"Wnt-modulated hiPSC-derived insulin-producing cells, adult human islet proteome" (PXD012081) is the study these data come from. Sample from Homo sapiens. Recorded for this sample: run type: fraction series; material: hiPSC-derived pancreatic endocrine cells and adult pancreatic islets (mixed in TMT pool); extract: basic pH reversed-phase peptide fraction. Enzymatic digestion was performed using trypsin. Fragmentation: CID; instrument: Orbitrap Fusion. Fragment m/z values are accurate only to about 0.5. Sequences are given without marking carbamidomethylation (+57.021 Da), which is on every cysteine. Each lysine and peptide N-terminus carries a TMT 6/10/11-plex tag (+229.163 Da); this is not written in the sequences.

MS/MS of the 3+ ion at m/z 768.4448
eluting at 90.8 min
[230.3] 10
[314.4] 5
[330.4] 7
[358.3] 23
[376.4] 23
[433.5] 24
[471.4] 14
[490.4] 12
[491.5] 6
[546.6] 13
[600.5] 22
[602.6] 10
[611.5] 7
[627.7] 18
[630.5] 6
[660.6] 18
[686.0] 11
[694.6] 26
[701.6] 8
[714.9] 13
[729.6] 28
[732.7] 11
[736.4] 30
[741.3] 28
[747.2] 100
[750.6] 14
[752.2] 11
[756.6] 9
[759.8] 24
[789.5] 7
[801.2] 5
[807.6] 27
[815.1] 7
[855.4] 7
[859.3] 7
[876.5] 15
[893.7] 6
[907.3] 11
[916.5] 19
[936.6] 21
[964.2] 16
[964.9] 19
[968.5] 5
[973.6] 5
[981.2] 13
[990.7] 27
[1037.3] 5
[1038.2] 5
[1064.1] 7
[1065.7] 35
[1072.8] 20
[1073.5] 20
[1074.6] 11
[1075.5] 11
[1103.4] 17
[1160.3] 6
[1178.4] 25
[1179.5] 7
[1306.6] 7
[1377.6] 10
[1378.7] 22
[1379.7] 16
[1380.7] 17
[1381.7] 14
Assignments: {"376.4": "y1+", "789.5": "y5+", "630.5": "y7++", "694.6": "y8++", "752.2": "y9++", "981.2": "y14++", "916.5": "b7+", "815.1": "b11++", "907.3": "b13++", "964.9": "b14++", "358.3": "y1-H2O+", "807.6": "y10-H2O++"}
Best hit: LGGSQEDQIKNAIDK
ID confidence: 90%
Modifications: only the fixed ones
Monoisotopic mass: 2302.3101 Da
Precursor error: +1.1 ppm
Cleavages seen: 8 of 14
Source protein: Transaldolase (TALDO1, P37837)
Protein's organism: Homo sapiens
Neutral mass: 2302.313 Da